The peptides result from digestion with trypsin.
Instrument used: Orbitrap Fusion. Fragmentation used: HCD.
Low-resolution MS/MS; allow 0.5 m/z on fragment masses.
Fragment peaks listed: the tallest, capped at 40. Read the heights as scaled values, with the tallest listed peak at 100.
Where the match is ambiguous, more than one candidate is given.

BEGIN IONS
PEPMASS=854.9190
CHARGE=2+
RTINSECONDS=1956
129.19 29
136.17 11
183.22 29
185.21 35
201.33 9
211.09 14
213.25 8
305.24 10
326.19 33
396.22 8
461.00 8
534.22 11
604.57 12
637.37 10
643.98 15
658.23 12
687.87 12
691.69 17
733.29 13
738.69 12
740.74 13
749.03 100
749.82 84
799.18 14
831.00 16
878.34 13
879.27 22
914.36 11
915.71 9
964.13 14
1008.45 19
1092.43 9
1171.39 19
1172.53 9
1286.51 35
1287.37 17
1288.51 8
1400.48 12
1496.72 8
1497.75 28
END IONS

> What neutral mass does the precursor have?
Subtract 1.00728 from the m/z and multiply the result by 2: 1707.823 Da.

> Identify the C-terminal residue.
Lysine, written K.

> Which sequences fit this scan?
  LVPLDYEDDDKTSAK, probability 99%

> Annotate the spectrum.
{"y3 +SAK": 305.24, "y5 +KT": 534.22, "y8 +DDD": 879.27, "y9 +E": 1008.45, "y10 +Y": 1171.39, "y11 +D": 1286.51, "y13 +PL": 1496.72, "y13++": 749.03, "b2 +LV": 213.25, "y1-H2O": 129.19, "a2": 185.21, "Imm-Y": 136.17, "y10 13C": 1172.53, "y11 13C": 1287.37}

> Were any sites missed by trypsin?
1 missed: after K11.

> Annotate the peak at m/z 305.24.
The annotation at m/z 305.24 is y3, which stands for the last 3 residues (SAK), charge 1+.

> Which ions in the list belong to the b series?
b2.